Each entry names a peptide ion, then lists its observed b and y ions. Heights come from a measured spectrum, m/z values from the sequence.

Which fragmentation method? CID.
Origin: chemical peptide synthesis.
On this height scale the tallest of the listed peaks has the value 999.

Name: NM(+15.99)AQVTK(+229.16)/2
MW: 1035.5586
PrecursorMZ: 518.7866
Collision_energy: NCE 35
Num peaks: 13
262.086 260 b2
333.123 140 b3
352.729 10 y4^2
376.276 330 y1
388.247 20 y5^2
461.181 350 b4
461.765 170 y6^2
477.323 999 y2
560.250 509 b5
576.392 490 y3
661.297 120 b6
704.450 250 y4
775.488 350 y5

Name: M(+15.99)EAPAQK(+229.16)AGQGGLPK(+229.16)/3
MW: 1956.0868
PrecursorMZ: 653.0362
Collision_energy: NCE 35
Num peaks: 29
277.085 60 b2
348.122 140 b3
376.276 80 y1
414.761 30 y6^2
443.271 10 y7^2
473.328 849 y2
478.790 10 y8^2
501.268 50 b7^2
516.212 30 b5
536.787 230 b8^2
565.297 180 b9^2
586.413 70 y3
629.327 330 b10^2
643.434 120 y4
644.271 190 b6
686.348 100 b12^2
700.456 210 y5
721.448 80 y10^2
742.890 909 b13^2
756.967 40 y11^2
791.416 40 b14^2
805.493 999 y12^2
828.514 80 y6
841.012 150 y13^2
885.536 80 y7
956.573 30 y8
1001.529 10 b7
1072.566 10 b8
1129.587 10 b9

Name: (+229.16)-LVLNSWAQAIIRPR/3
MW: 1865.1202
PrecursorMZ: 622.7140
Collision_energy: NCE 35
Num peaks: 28
271.182 46 y4^2
272.172 232 y2
327.724 46 y5^2
343.254 279 b1
363.243 93 y6^2
427.272 139 y7^2
428.273 116 y3
442.323 349 b2
462.791 511 y8^2
541.357 325 y4
555.407 465 b3
599.346 232 y10^2
654.441 325 y5
656.368 186 y11^2
669.450 534 b4
712.910 372 y12^2
725.478 349 y6
756.482 999 b5
762.444 813 y13^2
797.985 558 b12^2
846.512 395 b13^2
853.537 349 y7
924.574 256 y8
942.561 186 b6
1013.598 279 b7
1141.657 70 b8
1212.694 70 b9
1325.778 23 b10

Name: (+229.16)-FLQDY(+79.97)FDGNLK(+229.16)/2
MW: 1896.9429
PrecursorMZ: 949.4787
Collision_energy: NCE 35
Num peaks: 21
376.276 180 y1
377.239 170 b1
489.360 90 y2
490.323 140 b2
603.403 30 y3
618.381 150 b3
660.424 999 y4
733.408 559 b4
761.363 10 y10^2
775.451 80 y5
922.520 100 y6
976.438 50 b5
1123.506 70 b6
1165.549 330 y7
1238.533 839 b7
1280.576 110 y8
1295.555 30 b8
1408.635 10 y9
1409.598 70 b9
1521.719 90 y10
1522.682 170 b10

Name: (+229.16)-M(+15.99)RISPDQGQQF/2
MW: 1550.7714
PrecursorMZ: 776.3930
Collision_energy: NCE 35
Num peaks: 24
294.145 50 y2
377.206 10 b1
415.741 20 b5^2
422.203 20 y3
473.255 280 b6^2
479.225 30 y4
533.307 40 b2
537.284 70 b7^2
565.795 30 b8^2
588.294 20 y10^2
607.283 519 y5
629.824 190 b9^2
646.391 60 b3
693.854 230 b10^2
722.310 40 y6
733.423 180 b4
819.363 220 y7
906.395 70 y8
945.503 999 b6
1019.479 20 y9
1073.561 50 b7
1130.583 20 b8
1175.580 40 y10
1258.641 70 b9

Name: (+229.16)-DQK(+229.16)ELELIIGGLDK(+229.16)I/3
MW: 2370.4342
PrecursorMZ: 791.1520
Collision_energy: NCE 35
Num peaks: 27
345.197 20 b1
473.256 20 b2
480.282 60 b4^2
489.360 210 y2
536.824 40 b5^2
601.345 420 b6^2
604.387 100 y3
657.887 839 b7^2
714.429 999 b8^2
717.471 60 y4
771.471 609 y12^2
774.492 170 y5
799.482 80 b10^2
827.993 160 b11^2
830.514 30 b3
831.514 430 y6
884.535 120 b12^2
942.048 230 b13^2
944.598 310 y7
950.100 10 y13^2
1014.129 60 y14^2
1057.682 70 y8
1072.640 10 b5
1170.766 40 y9
1201.683 10 b6
1314.767 20 b7
1427.851 20 b8

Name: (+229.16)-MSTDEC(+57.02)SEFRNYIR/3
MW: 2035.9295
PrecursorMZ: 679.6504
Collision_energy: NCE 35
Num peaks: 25
288.203 30 y2
361.211 90 b1
434.743 529 y6^2
448.243 60 b2
451.266 60 y3
499.264 20 y7^2
542.780 50 y8^2
549.290 110 b3
565.309 180 y4
622.796 350 y9^2
664.317 929 b4
687.317 999 y10^2
721.410 10 y5
736.821 90 b10^2
744.830 30 y11^2
793.360 500 b5
795.354 90 y12^2
838.870 250 y13^2
868.479 30 y6
875.374 649 b12^2
931.916 829 b13^2
953.391 60 b6
1040.423 40 b7
1169.465 140 b8
1316.534 10 b9